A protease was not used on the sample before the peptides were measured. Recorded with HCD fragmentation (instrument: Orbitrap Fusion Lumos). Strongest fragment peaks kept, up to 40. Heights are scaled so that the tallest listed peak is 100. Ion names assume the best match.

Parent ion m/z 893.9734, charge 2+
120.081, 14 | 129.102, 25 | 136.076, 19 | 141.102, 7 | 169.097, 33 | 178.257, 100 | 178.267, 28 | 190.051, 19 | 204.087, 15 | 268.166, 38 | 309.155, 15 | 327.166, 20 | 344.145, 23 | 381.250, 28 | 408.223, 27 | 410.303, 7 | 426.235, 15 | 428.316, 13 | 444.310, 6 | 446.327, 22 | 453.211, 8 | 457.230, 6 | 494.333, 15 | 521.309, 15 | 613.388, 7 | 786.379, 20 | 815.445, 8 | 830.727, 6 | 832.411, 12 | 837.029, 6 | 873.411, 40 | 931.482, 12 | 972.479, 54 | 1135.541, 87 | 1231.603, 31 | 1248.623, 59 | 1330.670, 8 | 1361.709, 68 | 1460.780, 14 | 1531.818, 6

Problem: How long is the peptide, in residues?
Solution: It has 16 residues.

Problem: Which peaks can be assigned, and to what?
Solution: 453.21 y3 +RDY; 786.38 y6 +SFV; 873.41 y7 +S; 972.48 y8 +V; 1135.54 y9 +Y; 1248.62 y10 +L; 1361.71 y11 +L; 1460.78 y12 +V; 1531.82 y13 +A; 327.17 b4; 426.24 b5 +V; 1231.60 y10-NH3; 309.16 b4-H2O; 408.22 b5-H2O; 521.31 b6-H2O; 141.10 internal AP-CO; 169.10 internal AP; 268.17 internal PAV; 381.25 internal PAVL; 494.33 internal PAVLL; 120.08 imm(F); 136.08 imm(Y)

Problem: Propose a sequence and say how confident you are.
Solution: SAPAVLLYVSSFVRDY
Confidence: firm, 99%

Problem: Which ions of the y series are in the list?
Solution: y3, y6, y7, y8, y9, y10, y11, y12 and y13.